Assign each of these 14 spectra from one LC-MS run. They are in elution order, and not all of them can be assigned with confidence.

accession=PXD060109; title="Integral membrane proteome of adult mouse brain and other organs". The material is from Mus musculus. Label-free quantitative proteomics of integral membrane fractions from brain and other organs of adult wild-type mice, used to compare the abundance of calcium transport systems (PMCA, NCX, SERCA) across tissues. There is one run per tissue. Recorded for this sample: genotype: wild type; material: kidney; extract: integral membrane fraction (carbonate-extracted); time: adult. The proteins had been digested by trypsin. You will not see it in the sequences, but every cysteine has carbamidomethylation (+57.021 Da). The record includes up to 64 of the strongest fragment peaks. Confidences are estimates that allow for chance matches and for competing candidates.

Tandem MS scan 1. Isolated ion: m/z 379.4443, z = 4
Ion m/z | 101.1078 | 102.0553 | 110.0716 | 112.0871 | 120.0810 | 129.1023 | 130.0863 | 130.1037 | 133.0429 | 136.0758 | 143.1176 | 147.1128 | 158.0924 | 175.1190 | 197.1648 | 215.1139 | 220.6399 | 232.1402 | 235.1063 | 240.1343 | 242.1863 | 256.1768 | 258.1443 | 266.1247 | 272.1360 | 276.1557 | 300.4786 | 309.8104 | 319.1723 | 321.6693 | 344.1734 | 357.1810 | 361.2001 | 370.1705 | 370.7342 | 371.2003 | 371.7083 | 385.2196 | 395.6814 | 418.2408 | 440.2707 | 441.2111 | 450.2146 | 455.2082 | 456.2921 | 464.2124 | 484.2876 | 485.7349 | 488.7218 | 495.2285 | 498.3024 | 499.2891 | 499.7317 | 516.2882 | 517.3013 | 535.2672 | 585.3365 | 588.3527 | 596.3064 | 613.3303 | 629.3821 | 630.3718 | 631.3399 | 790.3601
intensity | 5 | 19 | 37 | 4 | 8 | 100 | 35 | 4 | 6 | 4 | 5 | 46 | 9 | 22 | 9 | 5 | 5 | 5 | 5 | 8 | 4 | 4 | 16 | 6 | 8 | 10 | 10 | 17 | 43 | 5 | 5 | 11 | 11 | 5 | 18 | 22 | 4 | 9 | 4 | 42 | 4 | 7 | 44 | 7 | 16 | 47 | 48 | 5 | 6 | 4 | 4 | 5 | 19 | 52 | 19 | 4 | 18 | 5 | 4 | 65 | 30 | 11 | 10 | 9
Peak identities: none made
Candidate peptides: not identified

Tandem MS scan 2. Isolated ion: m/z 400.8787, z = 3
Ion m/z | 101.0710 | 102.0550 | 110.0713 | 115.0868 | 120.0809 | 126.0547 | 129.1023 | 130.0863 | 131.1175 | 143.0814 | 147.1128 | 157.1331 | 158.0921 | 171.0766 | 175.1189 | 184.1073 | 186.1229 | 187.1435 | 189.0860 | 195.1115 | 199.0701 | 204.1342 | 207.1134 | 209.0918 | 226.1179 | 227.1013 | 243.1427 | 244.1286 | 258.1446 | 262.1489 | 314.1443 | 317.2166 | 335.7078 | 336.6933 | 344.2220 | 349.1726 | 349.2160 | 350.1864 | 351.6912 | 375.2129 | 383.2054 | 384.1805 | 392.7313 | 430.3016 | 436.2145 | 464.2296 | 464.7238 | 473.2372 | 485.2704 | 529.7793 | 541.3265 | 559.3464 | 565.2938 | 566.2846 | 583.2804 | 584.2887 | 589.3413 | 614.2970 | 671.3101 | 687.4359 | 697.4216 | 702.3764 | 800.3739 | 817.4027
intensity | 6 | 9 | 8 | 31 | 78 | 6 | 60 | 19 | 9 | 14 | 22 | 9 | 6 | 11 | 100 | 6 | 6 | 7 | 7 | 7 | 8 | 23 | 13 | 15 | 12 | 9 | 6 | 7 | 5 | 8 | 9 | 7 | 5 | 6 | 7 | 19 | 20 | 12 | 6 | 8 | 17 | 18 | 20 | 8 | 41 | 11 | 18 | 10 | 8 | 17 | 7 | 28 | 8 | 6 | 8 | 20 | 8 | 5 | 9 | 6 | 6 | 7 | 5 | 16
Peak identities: none made
Candidate peptides: none found

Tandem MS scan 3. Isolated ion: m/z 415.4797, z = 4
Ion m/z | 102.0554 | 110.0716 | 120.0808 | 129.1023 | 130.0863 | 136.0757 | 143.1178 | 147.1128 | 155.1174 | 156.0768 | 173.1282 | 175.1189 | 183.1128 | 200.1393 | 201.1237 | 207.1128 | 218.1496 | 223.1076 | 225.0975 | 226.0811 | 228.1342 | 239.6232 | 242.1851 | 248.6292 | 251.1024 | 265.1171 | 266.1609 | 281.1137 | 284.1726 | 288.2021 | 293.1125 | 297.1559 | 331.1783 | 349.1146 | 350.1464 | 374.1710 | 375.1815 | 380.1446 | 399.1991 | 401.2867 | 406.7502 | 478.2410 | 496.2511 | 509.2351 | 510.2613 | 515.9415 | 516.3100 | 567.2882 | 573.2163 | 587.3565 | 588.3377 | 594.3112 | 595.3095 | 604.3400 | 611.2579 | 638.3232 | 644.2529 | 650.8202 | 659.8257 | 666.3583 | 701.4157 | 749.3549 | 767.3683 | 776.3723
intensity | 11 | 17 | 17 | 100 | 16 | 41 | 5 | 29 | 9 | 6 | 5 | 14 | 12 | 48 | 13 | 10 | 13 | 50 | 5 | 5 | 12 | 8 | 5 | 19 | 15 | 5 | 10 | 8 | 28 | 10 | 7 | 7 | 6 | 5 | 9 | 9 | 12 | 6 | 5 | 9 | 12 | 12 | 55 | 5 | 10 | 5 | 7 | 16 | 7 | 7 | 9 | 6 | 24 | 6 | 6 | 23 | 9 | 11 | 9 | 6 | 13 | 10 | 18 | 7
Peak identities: none made
Candidate peptides: unknown
Seems to contain ions of: NLSYEAAPDHK [z=3] - y1+ 147.1128, b2+ 228.1342, y2+ 284.1726, y3+ 399.1991, y4+ 496.2511, y5+ 567.2882, y6+ 638.3232, y7+ 767.3683

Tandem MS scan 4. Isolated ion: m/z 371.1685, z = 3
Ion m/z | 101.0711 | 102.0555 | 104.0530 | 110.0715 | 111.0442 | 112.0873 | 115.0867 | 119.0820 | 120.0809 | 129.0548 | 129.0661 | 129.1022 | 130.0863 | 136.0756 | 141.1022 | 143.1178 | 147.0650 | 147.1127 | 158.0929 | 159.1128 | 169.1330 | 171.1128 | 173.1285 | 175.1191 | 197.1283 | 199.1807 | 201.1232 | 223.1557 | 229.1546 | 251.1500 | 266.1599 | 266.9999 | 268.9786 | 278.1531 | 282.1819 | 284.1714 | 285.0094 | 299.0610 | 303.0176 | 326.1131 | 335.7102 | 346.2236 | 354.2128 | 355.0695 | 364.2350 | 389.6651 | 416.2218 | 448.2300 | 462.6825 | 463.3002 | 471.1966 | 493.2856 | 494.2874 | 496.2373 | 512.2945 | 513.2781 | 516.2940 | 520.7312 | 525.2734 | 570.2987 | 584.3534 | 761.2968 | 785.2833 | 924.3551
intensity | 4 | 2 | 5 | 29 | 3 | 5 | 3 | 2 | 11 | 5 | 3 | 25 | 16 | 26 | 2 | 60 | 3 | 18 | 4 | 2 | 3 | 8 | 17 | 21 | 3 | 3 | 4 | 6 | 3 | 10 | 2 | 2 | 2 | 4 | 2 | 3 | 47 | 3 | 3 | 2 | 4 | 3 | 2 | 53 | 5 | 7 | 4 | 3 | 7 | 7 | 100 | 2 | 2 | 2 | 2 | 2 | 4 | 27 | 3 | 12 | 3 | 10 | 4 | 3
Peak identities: none made
Candidate peptides: unidentified

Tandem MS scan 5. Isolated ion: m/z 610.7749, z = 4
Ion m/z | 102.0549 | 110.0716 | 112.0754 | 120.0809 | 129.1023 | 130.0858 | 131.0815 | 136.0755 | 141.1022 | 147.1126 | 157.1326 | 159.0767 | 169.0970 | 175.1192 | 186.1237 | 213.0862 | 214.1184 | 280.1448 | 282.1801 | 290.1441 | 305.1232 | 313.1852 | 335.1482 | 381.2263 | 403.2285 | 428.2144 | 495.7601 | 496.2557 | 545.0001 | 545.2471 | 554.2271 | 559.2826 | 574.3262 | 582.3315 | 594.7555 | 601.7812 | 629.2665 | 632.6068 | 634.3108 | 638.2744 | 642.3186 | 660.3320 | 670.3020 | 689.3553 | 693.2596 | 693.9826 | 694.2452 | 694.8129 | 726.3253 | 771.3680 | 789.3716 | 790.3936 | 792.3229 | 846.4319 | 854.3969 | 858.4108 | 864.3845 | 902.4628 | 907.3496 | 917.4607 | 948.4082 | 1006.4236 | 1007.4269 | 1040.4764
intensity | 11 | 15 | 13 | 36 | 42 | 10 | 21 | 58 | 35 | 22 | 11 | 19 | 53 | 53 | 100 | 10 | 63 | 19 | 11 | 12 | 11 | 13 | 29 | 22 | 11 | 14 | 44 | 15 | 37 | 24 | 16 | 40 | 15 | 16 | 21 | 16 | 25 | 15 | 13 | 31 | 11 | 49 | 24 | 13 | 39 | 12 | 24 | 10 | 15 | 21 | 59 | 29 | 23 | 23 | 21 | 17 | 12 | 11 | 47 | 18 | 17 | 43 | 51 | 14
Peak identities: none made
Candidate peptides: no confident match

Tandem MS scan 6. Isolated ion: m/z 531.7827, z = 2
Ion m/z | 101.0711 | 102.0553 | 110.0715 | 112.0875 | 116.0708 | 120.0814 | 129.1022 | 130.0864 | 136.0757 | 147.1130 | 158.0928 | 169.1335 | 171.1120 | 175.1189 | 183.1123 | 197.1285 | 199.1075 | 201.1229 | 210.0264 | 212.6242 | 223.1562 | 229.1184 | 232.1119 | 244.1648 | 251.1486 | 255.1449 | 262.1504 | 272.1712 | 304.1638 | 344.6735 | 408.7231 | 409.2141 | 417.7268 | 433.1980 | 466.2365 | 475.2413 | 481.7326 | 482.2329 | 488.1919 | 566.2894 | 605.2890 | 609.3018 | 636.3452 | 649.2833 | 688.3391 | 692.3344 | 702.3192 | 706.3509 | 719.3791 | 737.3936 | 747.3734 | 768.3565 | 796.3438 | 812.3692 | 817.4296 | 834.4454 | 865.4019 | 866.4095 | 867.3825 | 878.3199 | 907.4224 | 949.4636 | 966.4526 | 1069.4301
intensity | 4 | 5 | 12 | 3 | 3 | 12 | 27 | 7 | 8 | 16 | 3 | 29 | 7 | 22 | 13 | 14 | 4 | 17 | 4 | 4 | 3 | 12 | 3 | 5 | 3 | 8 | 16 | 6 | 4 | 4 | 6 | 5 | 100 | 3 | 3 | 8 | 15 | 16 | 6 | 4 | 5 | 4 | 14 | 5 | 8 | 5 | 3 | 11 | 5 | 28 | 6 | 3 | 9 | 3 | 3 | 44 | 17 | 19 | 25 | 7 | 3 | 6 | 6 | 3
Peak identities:
102.0553	immonium E
112.0875	immonium R-NH3
120.0814	immonium F
129.1022	y1-H2O+
130.0864	y1-NH3+
147.1130	y1+
171.1120	internal-PT-CO
199.1075	internal-PT
201.1229	a2+
229.1184	b2+
408.7231	y7-H2O++
417.7268	y7++
475.2413	y8++
636.3452	y5+
688.3391	internal-PTGRFE
719.3791	y6-H2O+
737.3936	y6+
834.4454	y7+
Candidate peptides:
1. LDPTGRFEK | strong

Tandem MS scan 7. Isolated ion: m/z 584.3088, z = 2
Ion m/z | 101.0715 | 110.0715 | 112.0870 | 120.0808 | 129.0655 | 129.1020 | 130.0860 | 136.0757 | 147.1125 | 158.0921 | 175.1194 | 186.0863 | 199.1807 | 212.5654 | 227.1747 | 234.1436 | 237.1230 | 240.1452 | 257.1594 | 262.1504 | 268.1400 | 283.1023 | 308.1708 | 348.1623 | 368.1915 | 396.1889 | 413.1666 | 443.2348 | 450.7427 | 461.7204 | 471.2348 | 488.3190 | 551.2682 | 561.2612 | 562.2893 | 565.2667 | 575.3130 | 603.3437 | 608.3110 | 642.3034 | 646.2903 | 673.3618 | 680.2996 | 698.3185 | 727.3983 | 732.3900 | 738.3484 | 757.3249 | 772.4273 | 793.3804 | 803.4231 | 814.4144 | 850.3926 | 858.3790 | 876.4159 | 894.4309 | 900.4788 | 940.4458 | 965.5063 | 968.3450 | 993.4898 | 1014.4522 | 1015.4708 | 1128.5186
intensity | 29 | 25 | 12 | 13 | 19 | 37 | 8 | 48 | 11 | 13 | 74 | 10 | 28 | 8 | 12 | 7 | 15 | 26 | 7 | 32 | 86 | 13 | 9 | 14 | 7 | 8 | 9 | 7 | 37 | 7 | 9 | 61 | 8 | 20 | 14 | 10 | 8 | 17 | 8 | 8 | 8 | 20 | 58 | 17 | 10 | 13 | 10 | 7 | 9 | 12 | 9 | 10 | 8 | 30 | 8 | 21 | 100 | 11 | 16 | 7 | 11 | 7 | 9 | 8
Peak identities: none made
Candidate peptides: no confident match

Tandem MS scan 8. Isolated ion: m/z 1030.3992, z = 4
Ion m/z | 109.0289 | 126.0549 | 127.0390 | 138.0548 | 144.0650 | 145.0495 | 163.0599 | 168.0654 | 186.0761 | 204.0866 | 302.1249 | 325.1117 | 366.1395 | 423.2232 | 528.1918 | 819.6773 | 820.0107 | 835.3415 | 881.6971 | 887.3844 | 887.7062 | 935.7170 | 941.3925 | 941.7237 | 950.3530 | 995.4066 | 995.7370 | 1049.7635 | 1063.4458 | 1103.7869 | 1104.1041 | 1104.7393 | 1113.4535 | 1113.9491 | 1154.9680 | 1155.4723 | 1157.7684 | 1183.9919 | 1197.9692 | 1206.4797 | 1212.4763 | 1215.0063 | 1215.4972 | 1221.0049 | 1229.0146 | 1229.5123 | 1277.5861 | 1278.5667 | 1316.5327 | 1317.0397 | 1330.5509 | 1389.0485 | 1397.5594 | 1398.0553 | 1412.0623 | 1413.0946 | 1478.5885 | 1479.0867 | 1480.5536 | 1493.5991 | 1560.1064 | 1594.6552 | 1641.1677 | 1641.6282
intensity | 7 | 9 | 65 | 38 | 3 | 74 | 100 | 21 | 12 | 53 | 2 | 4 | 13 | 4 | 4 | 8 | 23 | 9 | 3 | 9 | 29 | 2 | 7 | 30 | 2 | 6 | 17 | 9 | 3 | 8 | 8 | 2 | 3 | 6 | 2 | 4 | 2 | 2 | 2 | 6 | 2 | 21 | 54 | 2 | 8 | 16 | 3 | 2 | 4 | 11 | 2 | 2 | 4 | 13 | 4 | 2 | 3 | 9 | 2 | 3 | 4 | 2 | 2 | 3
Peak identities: none made
Candidate peptides: none found

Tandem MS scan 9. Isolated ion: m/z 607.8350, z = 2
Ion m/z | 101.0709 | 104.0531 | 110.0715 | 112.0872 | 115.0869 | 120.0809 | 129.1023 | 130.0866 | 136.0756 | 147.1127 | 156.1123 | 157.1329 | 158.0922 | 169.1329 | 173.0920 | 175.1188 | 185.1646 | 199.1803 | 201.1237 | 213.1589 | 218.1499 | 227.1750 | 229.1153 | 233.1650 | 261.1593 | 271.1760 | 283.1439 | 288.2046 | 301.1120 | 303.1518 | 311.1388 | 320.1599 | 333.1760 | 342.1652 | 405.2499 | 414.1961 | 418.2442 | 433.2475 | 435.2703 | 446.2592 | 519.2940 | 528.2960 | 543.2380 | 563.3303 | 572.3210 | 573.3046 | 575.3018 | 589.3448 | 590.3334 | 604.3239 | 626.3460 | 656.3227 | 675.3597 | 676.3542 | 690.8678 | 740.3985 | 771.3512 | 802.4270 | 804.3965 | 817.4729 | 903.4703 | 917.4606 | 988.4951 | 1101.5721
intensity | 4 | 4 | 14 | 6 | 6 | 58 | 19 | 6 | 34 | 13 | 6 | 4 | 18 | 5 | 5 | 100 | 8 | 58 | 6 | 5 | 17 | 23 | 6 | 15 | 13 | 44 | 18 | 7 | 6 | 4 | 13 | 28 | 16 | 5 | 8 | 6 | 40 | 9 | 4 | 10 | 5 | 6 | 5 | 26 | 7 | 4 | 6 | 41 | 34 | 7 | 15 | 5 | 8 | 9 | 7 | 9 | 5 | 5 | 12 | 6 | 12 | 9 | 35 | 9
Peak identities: none made
Candidate peptides: unknown

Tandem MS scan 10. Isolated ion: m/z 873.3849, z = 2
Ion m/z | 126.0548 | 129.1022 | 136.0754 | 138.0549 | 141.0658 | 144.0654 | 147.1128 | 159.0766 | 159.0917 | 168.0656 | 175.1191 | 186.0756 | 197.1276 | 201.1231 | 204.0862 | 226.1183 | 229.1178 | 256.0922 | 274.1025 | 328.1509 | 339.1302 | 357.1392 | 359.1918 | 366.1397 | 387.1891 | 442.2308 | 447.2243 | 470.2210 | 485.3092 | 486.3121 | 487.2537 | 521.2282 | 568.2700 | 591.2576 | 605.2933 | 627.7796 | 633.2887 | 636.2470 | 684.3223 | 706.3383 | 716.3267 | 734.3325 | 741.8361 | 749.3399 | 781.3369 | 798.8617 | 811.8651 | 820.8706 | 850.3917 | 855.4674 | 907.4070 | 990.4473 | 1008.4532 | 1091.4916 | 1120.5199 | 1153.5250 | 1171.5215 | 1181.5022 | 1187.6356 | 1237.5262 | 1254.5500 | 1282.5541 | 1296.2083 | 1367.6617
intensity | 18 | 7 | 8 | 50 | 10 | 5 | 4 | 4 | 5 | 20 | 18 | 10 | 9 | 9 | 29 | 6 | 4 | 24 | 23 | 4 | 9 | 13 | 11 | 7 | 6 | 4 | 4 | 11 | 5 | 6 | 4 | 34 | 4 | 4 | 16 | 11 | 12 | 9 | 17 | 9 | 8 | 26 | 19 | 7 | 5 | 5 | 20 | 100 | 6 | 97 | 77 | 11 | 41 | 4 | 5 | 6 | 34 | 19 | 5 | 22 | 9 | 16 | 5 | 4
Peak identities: none made
Candidate peptides: no reliable match

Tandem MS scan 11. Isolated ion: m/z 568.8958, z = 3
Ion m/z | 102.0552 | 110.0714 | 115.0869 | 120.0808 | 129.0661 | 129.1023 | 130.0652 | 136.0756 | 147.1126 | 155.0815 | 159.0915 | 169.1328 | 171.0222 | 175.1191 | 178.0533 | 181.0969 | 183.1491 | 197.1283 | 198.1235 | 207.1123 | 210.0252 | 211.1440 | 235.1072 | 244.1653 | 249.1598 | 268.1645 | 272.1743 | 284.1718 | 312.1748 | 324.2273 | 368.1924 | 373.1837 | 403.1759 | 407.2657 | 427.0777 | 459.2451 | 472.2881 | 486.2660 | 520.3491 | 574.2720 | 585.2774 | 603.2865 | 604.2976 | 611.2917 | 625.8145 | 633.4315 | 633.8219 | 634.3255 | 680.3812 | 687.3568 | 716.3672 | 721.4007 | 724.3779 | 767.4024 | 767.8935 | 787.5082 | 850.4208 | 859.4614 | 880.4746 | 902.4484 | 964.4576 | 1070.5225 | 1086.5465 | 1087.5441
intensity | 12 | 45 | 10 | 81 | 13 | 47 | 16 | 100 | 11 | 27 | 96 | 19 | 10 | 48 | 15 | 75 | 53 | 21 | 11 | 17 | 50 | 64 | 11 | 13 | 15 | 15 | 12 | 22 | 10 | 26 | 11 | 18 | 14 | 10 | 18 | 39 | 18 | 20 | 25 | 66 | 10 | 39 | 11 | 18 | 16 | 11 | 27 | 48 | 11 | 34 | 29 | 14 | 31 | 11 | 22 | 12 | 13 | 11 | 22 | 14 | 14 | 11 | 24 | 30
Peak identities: none made
Candidate peptides: no peptide assigned

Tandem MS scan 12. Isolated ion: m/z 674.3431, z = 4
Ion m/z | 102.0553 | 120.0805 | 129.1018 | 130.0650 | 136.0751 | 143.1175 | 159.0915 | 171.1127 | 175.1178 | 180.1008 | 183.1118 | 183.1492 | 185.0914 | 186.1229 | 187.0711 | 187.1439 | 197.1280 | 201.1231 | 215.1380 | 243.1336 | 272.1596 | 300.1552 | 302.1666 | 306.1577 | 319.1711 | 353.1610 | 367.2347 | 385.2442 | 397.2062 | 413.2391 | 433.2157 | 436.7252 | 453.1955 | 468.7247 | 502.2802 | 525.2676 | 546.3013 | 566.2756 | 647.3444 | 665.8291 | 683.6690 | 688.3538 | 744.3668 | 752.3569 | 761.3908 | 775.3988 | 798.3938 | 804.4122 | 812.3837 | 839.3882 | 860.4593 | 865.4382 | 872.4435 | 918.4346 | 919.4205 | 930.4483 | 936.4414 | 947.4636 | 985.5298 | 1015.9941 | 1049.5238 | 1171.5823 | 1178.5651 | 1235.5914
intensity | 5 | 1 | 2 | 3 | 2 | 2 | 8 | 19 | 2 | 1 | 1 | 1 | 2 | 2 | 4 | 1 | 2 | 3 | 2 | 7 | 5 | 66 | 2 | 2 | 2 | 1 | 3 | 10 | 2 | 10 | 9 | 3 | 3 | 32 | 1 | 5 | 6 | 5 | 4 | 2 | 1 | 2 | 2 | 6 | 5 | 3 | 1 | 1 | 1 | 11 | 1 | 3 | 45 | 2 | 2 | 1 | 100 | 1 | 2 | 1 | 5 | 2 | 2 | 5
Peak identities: none made
Candidate peptides: not identified
Seems to contain ions of: LGELPSWIM(+15.99)MR [z=2] - b2+ 171.1127, y1+ 175.1178, b3+ 300.1552, y2+ 306.1577, b4+ 413.2391, y3+ 453.1955, y4+ 566.2756, y5+ 752.3569, y6+ 839.3882, y7+ 936.4414, y8+ 1049.5238, y9+ 1178.5651, y10+ 1235.5914

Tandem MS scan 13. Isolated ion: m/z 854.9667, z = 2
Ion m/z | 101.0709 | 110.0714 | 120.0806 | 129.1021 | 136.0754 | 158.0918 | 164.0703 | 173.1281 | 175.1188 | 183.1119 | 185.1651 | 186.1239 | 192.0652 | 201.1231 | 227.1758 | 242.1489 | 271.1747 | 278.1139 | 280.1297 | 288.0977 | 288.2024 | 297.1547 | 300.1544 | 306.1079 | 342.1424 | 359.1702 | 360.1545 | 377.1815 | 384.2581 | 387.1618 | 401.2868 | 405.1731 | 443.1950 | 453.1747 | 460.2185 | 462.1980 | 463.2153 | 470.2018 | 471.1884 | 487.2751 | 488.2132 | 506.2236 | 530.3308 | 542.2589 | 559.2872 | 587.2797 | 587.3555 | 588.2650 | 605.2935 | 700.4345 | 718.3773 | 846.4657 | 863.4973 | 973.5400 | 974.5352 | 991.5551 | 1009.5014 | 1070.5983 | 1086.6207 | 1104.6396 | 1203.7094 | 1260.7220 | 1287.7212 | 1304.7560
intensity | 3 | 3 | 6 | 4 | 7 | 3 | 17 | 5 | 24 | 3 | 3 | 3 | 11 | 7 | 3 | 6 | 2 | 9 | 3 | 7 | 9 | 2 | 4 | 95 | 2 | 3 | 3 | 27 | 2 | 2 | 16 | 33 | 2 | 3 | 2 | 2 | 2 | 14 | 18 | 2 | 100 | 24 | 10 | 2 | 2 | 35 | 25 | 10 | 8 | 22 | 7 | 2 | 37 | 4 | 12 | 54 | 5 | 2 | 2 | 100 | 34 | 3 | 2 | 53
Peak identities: none made
Candidate peptides: no peptide assigned

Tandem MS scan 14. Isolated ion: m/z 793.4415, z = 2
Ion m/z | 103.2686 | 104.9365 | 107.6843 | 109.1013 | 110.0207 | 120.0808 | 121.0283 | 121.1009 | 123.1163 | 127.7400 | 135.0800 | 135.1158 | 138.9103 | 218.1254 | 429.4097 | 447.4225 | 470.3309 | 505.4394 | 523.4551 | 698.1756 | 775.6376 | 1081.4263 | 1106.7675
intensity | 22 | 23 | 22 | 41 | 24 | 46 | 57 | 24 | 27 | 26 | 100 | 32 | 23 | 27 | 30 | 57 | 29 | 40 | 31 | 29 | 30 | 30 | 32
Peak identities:
470.3309	y4+
Candidate peptides:
1. MNTNDANVKKLLPK | weak